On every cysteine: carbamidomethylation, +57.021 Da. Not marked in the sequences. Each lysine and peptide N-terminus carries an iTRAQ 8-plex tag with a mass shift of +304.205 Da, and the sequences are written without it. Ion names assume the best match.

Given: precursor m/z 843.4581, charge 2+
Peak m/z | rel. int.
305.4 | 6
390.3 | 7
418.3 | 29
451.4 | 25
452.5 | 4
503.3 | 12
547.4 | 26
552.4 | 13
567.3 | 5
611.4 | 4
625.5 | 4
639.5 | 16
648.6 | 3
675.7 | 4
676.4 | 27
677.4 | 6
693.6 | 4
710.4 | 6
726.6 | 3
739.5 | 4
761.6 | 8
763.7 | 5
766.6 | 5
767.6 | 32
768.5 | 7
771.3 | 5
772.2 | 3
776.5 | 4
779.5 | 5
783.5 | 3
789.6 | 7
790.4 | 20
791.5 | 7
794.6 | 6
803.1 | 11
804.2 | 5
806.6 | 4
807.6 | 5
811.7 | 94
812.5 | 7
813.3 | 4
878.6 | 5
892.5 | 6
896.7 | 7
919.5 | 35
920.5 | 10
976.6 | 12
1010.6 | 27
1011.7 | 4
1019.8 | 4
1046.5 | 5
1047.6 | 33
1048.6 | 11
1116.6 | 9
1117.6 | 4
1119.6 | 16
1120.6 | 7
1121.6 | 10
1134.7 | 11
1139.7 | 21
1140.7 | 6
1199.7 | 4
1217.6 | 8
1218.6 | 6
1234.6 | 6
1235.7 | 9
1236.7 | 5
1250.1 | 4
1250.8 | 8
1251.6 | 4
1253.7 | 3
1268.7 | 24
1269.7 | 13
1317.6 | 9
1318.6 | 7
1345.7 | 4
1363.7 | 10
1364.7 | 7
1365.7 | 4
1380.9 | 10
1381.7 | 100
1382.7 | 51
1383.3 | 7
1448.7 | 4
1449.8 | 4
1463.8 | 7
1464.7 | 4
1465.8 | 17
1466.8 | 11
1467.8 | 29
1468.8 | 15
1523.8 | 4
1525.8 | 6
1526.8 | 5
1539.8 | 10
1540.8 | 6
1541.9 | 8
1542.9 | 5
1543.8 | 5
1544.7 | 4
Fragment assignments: 390.3: a1+, 418.3: b1+, 451.4: y1+, 452.5: y1+ 13C, 547.4: b2+, 552.4: y2+, 639.5: y3+, 676.4: b3+, 677.4: b3+ 13C, 710.4: y4+, 767.6: y5+, 768.5: y5+ 13C, 790.4: b4+, 791.5: b4+ 13C, 878.6: y6-H2O+, 919.5: b5+, 920.5: b5+ 13C, 976.6: b6+, 1010.6: y7+, 1011.7: y7+ 13C, 1047.6: b7+, 1048.6: b7+ 13C, 1116.6: b8-H2O+, 1121.6: y8-H2O+, 1134.7: b8+, 1139.7: y8+, 1140.7: y8+ 13C, 1217.6: b9-H2O+, 1235.7: b9+, 1236.7: b9+ 13C, 1250.8: y9-H2O+, 1268.7: y9+, 1269.7: y9+ 13C
Potential peptides:
#1 LEENEGASTK (prob. 99%)
Mods: only the fixed ones
Chemical formula: C57[13C]14H120N18[15N]2O26
Share of listed intensity explained: 43%
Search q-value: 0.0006
Protein: SUMO-activating enzyme subunit 2 (Uba2, B1WC32)
Order taken from the database: none

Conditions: The sample was taken from Rattus rattus. Conditions of this sample: material: INS-1E insulinoma cells; strain: INS-1E. Proteolysis was carried out with trypsin. Run on LTQ Orbitrap Velos, fragmented with CID. The fragment scans are low resolution (about ±0.5 m/z).